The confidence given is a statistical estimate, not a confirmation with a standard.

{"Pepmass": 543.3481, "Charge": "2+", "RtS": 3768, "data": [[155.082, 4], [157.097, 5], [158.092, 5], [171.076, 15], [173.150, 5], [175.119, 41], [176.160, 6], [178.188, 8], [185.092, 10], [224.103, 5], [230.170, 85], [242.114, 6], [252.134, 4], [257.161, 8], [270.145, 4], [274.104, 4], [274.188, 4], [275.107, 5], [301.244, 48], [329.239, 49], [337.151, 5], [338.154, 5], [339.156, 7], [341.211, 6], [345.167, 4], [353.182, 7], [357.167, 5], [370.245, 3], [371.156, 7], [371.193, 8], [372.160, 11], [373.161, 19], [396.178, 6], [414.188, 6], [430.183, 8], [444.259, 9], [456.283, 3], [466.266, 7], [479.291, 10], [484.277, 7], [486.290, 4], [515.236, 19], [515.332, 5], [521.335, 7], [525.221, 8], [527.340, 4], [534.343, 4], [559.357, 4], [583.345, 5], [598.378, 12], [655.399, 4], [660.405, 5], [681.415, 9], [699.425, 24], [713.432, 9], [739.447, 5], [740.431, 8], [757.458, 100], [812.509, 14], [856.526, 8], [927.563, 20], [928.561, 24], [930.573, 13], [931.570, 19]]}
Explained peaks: y(1) +R at 175.119; y(2) +V at 274.188; y(5) +ATL at 559.357; y(6) +T at 660.405; y(7) +P at 757.458; b(1) +[TMT6plex]-V at 329.239; b(3) +PT at 527.340; b(4) +A at 598.378; b(5) +T at 699.425; b(6) +L at 812.509; y(1)-NH3 at 158.092; y(2)-NH3 at 257.161; y(3)-NH3 at 370.245; y(7)-H2O at 739.447; y(7)-NH3 at 740.431; b(5)-H2O at 681.415; a(1) at 301.244; precursor-H2O^2 at 534.343; internal PTA-H2O at 252.134; internal PTA at 270.145; internal PTAT at 371.193; internal PTATL at 484.277; internal PTATLV at 583.345; intact tag at 230.170
First choice: [TMT6plex]-VPTATLVR (prob. 0.99)
Formula: C46[13C]4H89N12[15N]O13; Error: +0.8 ppm; Cleavages seen: 7 of 7; Organism: Homo sapiens; Measured neutral mass: 1084.682 Da

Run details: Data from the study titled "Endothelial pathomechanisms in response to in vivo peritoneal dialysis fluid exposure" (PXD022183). Species: Homo sapiens. The digesting enzyme was trypsin. Acquisition details: instrument Q Exactive, fragmentation HCD.